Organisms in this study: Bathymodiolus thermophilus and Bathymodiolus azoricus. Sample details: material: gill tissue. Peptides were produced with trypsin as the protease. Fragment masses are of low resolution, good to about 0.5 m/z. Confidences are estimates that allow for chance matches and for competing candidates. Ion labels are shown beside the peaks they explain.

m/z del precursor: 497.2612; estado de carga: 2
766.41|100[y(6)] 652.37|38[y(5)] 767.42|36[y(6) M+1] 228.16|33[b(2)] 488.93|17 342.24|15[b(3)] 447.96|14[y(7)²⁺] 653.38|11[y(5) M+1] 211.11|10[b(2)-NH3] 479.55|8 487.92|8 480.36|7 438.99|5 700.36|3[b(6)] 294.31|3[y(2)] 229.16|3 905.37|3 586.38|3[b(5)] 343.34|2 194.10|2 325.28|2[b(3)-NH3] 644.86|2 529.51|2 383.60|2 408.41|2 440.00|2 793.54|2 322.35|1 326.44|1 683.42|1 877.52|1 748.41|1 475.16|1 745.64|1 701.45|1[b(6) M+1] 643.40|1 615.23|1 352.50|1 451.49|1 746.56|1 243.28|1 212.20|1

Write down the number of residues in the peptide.
It contains 8 residues.

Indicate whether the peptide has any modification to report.
No modifications to list.

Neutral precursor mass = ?
With 1.00728 as the proton mass, (m/z − 1.00728) × 2 = 992.508 Da.

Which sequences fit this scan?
{"VQNPFNFK": 0.99}